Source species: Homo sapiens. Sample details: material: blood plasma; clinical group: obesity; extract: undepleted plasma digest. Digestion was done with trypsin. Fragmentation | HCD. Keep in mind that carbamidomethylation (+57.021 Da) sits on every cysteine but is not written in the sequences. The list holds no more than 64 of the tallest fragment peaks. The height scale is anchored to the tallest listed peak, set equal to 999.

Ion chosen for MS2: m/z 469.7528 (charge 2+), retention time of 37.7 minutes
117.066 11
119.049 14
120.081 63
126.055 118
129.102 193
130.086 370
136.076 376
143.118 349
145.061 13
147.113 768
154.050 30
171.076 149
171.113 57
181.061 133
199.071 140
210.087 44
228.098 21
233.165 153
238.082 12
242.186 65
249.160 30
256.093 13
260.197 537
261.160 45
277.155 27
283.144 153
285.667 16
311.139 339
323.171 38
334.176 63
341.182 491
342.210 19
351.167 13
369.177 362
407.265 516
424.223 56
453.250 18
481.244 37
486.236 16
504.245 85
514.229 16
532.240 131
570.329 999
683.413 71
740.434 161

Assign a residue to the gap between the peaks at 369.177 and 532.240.
Between the peaks lies a gap of 163.063, matching tyrosine (Y), for which the residue mass is 163.063.

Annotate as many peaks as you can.
147.11 [y_1] | 260.20 [y_2] | 407.27 [y_3] | 570.33 [y_4] | 285.67 [y_4 2+] | 683.41 [y_5] | 342.21 [y_5 2+] | 740.43 [y_6] | 199.07 [b_2] | 256.09 [b_3] | 369.18 [b_4] | 532.24 [b_5] | 129.10 [y_1-H2O] | 130.09 [y_1-NH3] | 242.19 [y_2-H2O] | 277.16 [y_4-NH3 2+] | 181.06 [b_2-H2O] | 238.08 [b_3-H2O] | 351.17 [b_4-H2O] | 514.23 [b_5-H2O] | 171.08 [a_2] | 228.10 [a_3] | 341.18 [a_4] | 504.25 [a_5] | 117.07 [SG-CO internal] | 143.12 [GL-CO internal] | 145.06 [SG internal] | 171.11 [GL internal] | 233.17 [FI-CO internal] | 261.16 [FI internal] | 283.14 [YF-CO internal] | 311.14 [YF internal] | 334.18 [GLY internal] | 424.22 [LYF internal] | 481.24 [GLYF internal] | 120.08 [F immonium] | 136.08 [Y immonium]

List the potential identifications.
[-17.0265]-QSGLYFIK (prob. 99%)